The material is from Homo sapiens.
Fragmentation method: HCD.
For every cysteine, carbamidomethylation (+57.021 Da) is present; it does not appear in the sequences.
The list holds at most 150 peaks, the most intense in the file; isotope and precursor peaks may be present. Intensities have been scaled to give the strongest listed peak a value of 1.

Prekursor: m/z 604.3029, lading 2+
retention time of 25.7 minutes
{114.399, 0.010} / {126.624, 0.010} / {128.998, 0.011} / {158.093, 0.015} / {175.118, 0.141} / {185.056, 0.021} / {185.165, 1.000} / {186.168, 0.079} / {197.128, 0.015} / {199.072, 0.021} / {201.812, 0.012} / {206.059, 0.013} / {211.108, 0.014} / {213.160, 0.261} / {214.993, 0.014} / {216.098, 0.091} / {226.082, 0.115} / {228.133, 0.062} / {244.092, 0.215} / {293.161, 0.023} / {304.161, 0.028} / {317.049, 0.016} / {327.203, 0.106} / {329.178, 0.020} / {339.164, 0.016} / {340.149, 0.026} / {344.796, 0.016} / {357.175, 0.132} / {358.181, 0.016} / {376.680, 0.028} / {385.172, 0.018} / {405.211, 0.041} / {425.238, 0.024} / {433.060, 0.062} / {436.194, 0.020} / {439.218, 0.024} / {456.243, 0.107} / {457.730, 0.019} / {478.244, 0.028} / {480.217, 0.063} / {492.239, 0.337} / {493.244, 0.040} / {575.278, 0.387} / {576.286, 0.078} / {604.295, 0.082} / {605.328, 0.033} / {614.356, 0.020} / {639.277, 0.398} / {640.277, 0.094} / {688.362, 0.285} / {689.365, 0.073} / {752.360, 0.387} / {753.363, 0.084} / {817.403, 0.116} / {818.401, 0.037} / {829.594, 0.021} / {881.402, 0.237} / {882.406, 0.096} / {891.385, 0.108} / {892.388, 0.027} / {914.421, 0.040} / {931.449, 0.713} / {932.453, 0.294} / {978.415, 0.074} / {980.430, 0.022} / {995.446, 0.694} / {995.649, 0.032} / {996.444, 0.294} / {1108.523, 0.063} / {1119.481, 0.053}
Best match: VINEIM[Oxidation]STER
Chance of being right: 0.99
Other possibilities: none
Mass error: -0.2 ppm
Protein match: Rho guanine nucleotide exchange factor 9 (ARHGEF9, O43307)
Position in protein: 107-116
Precursor neutral mass: 1206.591 Da
Ions assigned: y1-NH3 (158.093), y1 (175.118), a2 (185.165), a2 iso1 (186.168), b2 (213.160), internal NE-CO (216.098), internal NE-H2O (226.082), internal IN (228.133), internal NE (244.092), y2 (304.161), b3 (327.203), internal INE-H2O (339.164), internal INE (357.175), internal INE iso1 (358.181), y6++ (376.680), y3 (405.211), b4-NH3 (439.218), b4 (456.243), y4 (492.239), y4 iso1 (493.244), y5-CH4SO (575.278), y5-CH4SO iso1 (576.286), y5 (639.277), y5 iso1 (640.277), y6-CH4SO (688.362), y6-CH4SO iso1 (689.365), y6 (752.360), y6 iso1 (753.363), y7-CH4SO (817.403), y7-CH4SO iso1 (818.401), y7 (881.402), y7 iso1 (882.406), y8-CH4SO (931.449), y8-CH4SO iso1 (932.453), y8-NH3 (978.415), y8 (995.446), y8 iso1 (996.444), y9 (1108.523)